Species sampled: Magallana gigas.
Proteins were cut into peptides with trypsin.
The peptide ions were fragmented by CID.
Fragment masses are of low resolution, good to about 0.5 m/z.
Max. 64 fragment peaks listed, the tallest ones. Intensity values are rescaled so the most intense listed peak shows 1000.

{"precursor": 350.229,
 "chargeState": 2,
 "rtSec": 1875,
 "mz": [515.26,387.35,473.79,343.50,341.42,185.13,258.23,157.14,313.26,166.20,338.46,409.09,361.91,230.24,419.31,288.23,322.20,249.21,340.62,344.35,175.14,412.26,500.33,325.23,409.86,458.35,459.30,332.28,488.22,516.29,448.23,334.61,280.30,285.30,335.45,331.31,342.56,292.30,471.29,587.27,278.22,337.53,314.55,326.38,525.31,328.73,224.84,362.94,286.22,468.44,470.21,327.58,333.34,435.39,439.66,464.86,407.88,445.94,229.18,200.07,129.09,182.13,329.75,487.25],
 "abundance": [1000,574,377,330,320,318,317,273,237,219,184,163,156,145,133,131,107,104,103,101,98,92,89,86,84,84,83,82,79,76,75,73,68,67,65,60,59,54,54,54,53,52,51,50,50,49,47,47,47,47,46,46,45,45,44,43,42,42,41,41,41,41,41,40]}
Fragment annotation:
mz,ion
175.14,y1 +R
288.23,y2 +L
387.35,y3 +V
500.33,y4 +I
129.09,b2 +AG
200.07,b3 +A
313.26,b4 +I
412.26,b5 +V
525.31,b6 +L
157.14,y1-H2O
182.13,b3-H2O
341.42,precursor-H2O++
Match: AGAIVLR
P(correct): 99%
Also possible: n/a
Modifications: none | Theoretical neutral mass: 698.4439 Da | Share of listed intensity explained: 25% | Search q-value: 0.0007 | Measured neutral mass: 698.443 Da | Order not fixed by the main ion series: A1-G2